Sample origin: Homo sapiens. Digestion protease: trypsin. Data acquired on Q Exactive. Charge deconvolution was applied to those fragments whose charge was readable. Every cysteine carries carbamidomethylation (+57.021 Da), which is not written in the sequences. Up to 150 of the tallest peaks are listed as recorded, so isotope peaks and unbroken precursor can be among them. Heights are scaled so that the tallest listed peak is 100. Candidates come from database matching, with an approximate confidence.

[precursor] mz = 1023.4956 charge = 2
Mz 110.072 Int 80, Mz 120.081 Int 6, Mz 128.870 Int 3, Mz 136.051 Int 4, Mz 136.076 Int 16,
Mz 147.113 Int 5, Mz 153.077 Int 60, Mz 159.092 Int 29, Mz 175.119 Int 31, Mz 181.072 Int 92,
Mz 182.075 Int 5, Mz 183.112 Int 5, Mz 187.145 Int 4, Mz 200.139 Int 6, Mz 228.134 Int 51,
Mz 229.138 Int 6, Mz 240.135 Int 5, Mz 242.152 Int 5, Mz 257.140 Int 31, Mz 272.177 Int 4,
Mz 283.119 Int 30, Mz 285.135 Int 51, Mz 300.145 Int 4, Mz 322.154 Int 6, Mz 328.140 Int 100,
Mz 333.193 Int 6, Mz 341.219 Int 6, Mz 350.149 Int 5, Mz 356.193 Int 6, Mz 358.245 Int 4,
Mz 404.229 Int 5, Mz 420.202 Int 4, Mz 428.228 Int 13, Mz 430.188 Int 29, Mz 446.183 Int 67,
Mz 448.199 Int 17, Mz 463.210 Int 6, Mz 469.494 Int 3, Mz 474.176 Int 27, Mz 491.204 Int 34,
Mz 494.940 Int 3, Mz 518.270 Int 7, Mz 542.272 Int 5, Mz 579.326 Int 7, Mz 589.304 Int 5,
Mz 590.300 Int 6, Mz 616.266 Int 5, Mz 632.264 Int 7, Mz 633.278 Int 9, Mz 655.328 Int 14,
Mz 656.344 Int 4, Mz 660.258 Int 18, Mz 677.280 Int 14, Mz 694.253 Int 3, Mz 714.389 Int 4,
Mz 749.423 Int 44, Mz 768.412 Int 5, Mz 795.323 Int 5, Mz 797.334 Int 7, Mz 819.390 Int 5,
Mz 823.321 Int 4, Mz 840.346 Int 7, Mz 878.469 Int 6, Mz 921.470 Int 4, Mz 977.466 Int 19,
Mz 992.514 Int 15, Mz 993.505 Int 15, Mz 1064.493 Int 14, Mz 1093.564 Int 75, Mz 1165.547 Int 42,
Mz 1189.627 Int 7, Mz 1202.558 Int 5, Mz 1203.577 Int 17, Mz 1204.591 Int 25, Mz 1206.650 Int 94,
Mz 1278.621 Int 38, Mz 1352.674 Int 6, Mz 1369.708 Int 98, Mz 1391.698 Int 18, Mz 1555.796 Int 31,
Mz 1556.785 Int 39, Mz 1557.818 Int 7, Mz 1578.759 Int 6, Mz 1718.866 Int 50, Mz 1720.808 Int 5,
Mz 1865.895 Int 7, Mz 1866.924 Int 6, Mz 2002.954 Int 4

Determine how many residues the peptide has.
Number of residues: 15.

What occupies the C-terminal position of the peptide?
Arginine, R.

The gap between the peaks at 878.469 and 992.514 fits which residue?
A difference of 114.045 is observed; it matches asparagine (N), residue mass 114.043.

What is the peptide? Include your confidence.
{"(carb)-HFYWYLTNEGIQYLR": "90%"}

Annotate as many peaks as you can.
110.072: imm H; 120.081: imm F; 136.076: imm Y; 153.077: a1; 159.092: imm W; 175.119: y1; 181.072: b1; 182.075: b1 iso1; 242.152: internal IQ; 300.145: a2; 322.154: internal YW-CO; 328.140: b2; 350.149: internal YW; 463.210: a3; 491.204: b3; 579.326: y4; 677.280: b4; 749.423: y6; 840.346: b5; 878.469: y7; 992.514: y8; 1093.564: y9; 1189.627: y10-NH3; 1206.650: y10; 1352.674: y11-NH3; 1369.708: y11; 1555.796: y12; 1718.866: y13

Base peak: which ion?
m/z 328.140 is identified as b2, representing the first 2 residues (HF), charge 1+.

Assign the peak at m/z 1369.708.
m/z 1369.708 = y11; the last 11 residues (YLTNEGIQYLR), charge 1+.

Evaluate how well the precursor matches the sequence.
Calculated m/z 1023.4970 implies an error of -1.4 ppm.

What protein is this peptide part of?
Small ribosomal subunit protein eS10 (RPS10, P46783), residues 66 to 80.